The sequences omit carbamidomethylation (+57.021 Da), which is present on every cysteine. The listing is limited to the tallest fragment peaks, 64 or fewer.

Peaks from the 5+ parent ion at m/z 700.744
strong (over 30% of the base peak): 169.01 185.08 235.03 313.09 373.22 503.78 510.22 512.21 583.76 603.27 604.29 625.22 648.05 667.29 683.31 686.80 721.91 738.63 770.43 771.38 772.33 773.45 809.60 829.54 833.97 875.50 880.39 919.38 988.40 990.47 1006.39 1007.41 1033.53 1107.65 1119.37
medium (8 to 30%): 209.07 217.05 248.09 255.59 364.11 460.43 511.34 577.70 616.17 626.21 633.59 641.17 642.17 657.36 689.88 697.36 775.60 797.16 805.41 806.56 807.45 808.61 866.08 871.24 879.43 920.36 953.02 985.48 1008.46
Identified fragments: 185.08 y1 +R(+10), 373.22 y3 +ST, 510.22 y4 +H, 255.59 y4 2+, 625.22 y5 +D, 313.09 y5 2+, 772.33 y6 +F, 919.38 y7 +F, 460.43 y7 2+, 1006.39 y8 +S, 1119.37 y9 +L, 806.56 y13 2+, 583.76 y14 3+ +H, 169.01 b2 +AP, 866.08 y14-H2O 2+, 248.09 b3-H2O, 988.40 b17 2+ or y16 2+, 697.36 precursor-H2O 5+, 511.34 y4 isotope, 626.21 y5 isotope, 773.45 y6 isotope, 920.36 y7 isotope, 1007.41 y8 isotope
Peptide candidates:
1. APPHELTEEEK(+8)QQILHSEEFLSFFDHSTR(+10): 0.99
Modified residues: a heavy SILAC label on K11 and a heavy SILAC label on R29 | Matched intensity: 39% | Source protein: Cytoplasmic dynein 1 intermediate chain 2 (DYNC1I2, Q13409) | Residues: 203-231

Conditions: Derived from Homo sapiens. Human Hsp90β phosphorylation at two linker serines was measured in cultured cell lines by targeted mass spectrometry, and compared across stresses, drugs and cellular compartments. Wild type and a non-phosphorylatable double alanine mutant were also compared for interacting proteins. Data acquired on Orbitrap Fusion. Expect fragment mass errors of up to 0.5 m/z.